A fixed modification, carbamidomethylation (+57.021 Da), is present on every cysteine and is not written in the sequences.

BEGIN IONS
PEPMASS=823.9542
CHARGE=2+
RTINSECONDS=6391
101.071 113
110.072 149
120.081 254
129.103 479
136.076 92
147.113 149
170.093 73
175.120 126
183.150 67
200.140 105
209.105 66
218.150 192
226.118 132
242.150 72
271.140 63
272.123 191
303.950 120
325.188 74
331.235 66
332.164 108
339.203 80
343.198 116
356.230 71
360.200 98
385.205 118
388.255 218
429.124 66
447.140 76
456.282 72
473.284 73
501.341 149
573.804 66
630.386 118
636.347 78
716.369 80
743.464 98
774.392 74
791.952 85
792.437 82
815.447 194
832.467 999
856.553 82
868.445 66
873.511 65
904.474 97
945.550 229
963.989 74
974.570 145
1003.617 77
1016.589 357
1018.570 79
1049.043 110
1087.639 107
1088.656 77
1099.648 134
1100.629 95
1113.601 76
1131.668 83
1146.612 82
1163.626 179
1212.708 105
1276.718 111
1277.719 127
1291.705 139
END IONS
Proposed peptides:
* VN(+0.98)GVLM(+15.99)ALPVYLAGGR (0.95)
Chemical formula: C74H123N19O21S | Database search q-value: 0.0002 | Stretches of unproven order: V1-G3, P9-V10, A13-G15
Peak assignments: Y immonium at 136.076, y1 at 175.120, int LAG at 242.150, b3 at 272.123, int LM(+15.99)A at 332.164, y4 at 360.200, int N(+0.98)GVL at 385.205, y5 at 473.284, y11-NH3++ at 573.804, y6 at 636.347, precursor-CH4SO++ at 791.952, y8 at 832.467, y9 at 945.550, y10 at 1016.589, y11-NH3 at 1146.612, y11 at 1163.626, y12-CH4SO at 1212.708, y12 at 1276.718, y12 M+1 at 1277.719

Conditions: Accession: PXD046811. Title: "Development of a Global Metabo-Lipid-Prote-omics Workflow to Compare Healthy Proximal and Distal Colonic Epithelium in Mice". The material is from Mus musculus. Proteolysis: trypsin. Peptides were fragmented with HCD and the spectra were recorded on Q Exactive HF-X.